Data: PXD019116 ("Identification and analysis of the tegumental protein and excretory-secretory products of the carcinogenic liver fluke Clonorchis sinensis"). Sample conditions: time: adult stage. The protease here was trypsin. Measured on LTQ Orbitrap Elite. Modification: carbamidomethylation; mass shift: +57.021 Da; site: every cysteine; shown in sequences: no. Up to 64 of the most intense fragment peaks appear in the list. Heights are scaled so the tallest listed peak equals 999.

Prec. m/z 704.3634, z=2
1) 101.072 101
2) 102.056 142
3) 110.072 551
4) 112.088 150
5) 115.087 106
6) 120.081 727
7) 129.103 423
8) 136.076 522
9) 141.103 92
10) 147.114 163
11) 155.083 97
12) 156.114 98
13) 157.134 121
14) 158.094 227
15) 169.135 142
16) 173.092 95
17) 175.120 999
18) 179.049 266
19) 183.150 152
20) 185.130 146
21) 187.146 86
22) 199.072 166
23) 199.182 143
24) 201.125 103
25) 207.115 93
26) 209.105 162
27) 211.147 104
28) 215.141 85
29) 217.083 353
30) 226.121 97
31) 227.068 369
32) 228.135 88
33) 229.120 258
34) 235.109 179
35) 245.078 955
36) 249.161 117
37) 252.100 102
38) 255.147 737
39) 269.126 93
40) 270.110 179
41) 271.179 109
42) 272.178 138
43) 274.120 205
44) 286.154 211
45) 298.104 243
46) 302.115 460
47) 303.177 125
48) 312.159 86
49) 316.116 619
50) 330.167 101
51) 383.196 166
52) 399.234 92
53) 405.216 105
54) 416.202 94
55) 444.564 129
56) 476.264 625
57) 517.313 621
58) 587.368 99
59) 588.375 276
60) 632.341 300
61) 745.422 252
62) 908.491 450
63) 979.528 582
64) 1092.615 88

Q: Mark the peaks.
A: Q immonium at 101.072 | a1 at 102.056 | R-17 immonium at 112.088 | Y immonium at 136.076 | AL-28 internal at 157.134 | y1-17 at 158.094 | y1 at 175.120 | AL internal at 185.130 | TL-28 internal at 187.146 | LD-28 internal at 201.125 | AY-28 internal at 207.115 | TL internal at 215.141 | a2 at 217.083 | b2-18 at 227.068 | LD internal at 229.120 | AY internal at 235.109 | b2 at 245.078 | y2-17 at 286.154 | b3-18 at 298.104 | y2 at 303.177 | LDT-18 internal at 312.159 | b3 at 316.116 | LDT internal at 330.167 | y3-17 at 399.234 | y4 at 517.313 | y5 at 632.341 | y6 at 745.422 | y7 at 908.491 | y8 at 979.528 | y9 at 1092.615

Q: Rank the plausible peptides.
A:
1. EDALAYLDTLQR	0.99

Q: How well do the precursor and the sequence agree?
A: The deviation from the calculated m/z of 704.3594 is +5.7 ppm.

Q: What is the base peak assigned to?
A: mz=175.120; ion=y1; description=the last residue (R), charge 1+

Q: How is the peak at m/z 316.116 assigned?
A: The ion b3 accounts for m/z 316.116: the first 3 residues (EDA), charge 1+.